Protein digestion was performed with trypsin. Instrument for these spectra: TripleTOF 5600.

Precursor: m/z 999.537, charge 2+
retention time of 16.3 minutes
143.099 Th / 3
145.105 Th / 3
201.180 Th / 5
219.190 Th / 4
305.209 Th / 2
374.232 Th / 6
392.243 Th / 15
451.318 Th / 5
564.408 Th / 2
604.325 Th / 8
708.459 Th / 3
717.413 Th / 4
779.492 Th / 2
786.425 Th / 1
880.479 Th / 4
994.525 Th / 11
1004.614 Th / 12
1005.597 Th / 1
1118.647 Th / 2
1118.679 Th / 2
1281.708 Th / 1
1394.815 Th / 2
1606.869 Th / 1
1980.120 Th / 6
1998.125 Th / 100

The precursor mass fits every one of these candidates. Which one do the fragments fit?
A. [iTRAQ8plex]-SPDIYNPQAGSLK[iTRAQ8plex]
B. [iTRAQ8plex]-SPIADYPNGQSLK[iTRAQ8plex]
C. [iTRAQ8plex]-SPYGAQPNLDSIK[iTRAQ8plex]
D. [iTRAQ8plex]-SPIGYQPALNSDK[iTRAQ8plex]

A ([iTRAQ8plex]-SPDIYNPQAGSLK[iTRAQ8plex]). Count the b and y ions that match: 14 for A, 5 for B, 4 for C and 3 for D.

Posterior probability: 99%
Fragment assignments: 451.318 (y1), 564.408 (y2), 708.459 (y4), 779.492 (y5), 1004.614 (y7), 1118.647 (y8), 1281.708 (y9), 1394.815 (y10), 1606.869 (y12), 392.243 (b1), 604.325 (b3), 717.413 (b4), 880.479 (b5), 994.525 (b6), 1998.125 (parent)